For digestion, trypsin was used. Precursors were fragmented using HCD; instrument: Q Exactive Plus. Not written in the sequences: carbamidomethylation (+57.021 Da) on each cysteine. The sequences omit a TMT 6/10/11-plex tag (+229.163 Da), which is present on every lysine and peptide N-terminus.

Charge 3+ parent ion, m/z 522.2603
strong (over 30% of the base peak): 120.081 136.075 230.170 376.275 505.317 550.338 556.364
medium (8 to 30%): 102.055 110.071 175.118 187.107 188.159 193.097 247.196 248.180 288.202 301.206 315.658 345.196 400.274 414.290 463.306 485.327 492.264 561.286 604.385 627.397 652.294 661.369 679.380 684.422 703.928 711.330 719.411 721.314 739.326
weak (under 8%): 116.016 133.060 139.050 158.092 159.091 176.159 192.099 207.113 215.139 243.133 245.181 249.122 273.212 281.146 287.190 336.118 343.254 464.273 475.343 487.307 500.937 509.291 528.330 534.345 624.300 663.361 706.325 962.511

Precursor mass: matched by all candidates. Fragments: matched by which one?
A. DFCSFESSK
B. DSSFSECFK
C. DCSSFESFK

A, i.e. DFCSFESSK. A count of matched b and y ions gives 8 for A, 2 for B and 2 for C.

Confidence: very high, 99%
Assignments: imm. E = 102.06; imm. F = 120.08; tag ion = 230.17; b1 = 345.20; y1 = 376.28; y2 = 463.31; a2 = 464.27; b2 = 492.26; y3 = 550.34; a3 = 624.30; b3 = 652.29; y4-H2O = 661.37; y4 = 679.38; a4 = 711.33; b4-H2O = 721.31; b4 = 739.33